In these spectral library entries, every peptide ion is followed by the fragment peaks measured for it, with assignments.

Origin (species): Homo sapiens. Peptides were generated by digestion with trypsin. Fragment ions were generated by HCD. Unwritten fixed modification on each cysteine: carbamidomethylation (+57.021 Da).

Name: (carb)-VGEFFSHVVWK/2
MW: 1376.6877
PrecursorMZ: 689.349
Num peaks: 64
120.080 87 imm(F)
129.102 29 y1-H2O
130.086 22 y1-NH3
136.075 23
143.081 42 b1
147.112 41 y1
155.081 9
157.096 21
159.076 11 internal-GE-CO
159.091 22 imm(W)
173.091 14
173.128 21
175.118 21
185.128 10
185.164 11
187.071 31 internal-GE
187.144 9
197.127 10
199.180 15
200.102 40 b2
201.086 21
201.122 20
227.174 12
242.149 12
261.156 10
286.137 28
288.169 9
324.165 16 internal-SHV
329.145 36 b3
330.129 13
333.191 51 y2
334.139 18 internal-GEF
344.155 12
358.207 36
372.166 9 internal-FSH
405.210 9
423.233 11 internal-SHVV
432.258 25 y3
471.235 13 internal-FSHV
476.209 9 b4
525.278 23 y8++
531.326 18 y4
570.303 19
590.305 12
618.307 36 y10++
667.846 18
668.379 23 y5
717.372 16
755.416 55 y6
756.396 18
767.509 100
776.374 9
786.368 9
804.361 29
885.434 10
902.482 51 y7
903.442 41
937.614 40
946.435 13 b8
1002.496 11
1045.513 11 b9
1049.551 30 y8
1050.527 22
1235.616 25 y10
ID confidence: 99%